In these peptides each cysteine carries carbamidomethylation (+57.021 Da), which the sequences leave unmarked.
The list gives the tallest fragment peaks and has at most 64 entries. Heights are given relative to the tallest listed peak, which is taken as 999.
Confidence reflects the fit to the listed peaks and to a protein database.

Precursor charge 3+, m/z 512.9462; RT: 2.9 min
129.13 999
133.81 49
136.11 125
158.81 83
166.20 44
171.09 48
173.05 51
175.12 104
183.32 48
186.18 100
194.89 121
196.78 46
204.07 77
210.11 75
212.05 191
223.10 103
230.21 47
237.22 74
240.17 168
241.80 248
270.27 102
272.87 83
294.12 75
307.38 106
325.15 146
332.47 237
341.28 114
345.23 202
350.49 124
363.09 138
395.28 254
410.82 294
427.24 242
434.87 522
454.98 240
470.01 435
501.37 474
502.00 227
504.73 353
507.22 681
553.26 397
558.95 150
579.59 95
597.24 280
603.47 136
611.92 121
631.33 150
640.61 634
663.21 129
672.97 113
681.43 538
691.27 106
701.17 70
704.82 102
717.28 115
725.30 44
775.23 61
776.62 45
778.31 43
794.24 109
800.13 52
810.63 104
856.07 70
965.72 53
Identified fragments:
175.12 → y1
345.23 → y3
173.05 → y3^2
553.26 → y5
681.43 → y6
611.92 → y11^2
640.61 → y12^2
704.82 → y13^2
470.01 → y13^3
270.27 → y2-H2O
240.17 → b2-H2O
725.30 → b7-H2O
672.97 → b13-H2O^2
230.21 → a2
241.80 → y4^2 or b5-H2O^2
597.24 → b6-H2O or b11^2
507.22 → precursor-H2O^3
Ranked matches:
- EQGGKDKLQAHGIR (near certain, 99%)
Formula: C64H109N23O21
Monoisotopic mass: 1535.8168 Da
Mass error: -0.0 ppm
Neutral mass: 1535.817 Da

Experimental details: Digested with trypsin. Acquired on Orbitrap Fusion Lumos. Fragment masses are of low resolution, good to about 0.5 m/z.